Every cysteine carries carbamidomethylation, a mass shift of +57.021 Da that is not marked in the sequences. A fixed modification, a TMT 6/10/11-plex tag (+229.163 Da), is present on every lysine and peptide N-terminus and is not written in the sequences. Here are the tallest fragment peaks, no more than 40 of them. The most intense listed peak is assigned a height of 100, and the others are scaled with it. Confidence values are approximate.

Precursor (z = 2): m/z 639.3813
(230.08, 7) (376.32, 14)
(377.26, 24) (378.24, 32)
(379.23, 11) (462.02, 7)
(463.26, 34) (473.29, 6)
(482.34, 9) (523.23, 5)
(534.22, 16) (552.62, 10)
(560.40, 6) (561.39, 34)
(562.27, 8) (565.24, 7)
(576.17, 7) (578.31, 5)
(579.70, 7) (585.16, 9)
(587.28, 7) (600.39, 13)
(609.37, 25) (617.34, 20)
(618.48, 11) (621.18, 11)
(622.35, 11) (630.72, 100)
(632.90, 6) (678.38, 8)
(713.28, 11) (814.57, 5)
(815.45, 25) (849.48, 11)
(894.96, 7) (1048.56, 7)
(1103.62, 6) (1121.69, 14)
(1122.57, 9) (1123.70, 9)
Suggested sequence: YTALHSK (90%)
Modified residues: only the fixed ones | Formula: C53[13C]8H98N12[15N]2O15 | Calculated mass: 1276.7545 Da | Cleavages seen: 4 of 6 | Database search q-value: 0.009
Assigned peaks: 630.72 (prec-H2O^2), 463.26 (y2), 815.45 (b5), 376.32 (y1), 600.39 (y3), 678.38 (b4), 565.24 (b3)

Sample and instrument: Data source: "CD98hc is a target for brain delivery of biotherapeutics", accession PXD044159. Sampled organism(s): Homo sapiens. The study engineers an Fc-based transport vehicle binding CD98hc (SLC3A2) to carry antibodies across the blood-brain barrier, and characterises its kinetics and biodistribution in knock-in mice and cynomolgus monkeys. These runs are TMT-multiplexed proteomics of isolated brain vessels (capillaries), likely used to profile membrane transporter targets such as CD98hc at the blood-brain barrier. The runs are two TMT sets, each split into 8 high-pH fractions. Cleavage enzyme: trypsin. Fragmentation: CID; instrument: Orbitrap Fusion. Fragment m/z values are accurate only to about 0.5.